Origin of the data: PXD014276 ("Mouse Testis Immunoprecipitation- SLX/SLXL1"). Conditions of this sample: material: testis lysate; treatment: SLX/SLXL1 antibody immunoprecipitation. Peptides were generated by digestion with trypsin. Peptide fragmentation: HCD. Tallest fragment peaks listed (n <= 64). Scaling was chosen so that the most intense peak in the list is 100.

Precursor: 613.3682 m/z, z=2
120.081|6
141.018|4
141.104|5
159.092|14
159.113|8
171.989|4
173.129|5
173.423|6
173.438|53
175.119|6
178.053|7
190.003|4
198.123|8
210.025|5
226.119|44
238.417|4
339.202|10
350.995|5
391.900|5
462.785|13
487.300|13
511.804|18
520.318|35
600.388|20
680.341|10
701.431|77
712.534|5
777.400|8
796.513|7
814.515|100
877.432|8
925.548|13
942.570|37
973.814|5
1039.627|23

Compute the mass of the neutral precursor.
A neutral mass of 1224.722 Da follows from (m/z − 1.00728) × 2.

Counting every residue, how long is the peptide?
Residues: 11.

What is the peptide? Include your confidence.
{"VSPQLTLQALR": 0.99}

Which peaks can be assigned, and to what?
{"175.119": "y1", "487.300": "y4", "600.388": "y5", "701.431": "y6", "814.515": "y7", "942.570": "y8", "1039.627": "y9", "520.318": "y9++", "796.513": "y7-H2O", "925.548": "y8-NH3", "462.785": "y8-H2O++", "511.804": "y9-NH3++", "159.113": "a2", "198.123": "internal PQ-CO", "226.119": "internal PQ", "339.202": "internal PQL"}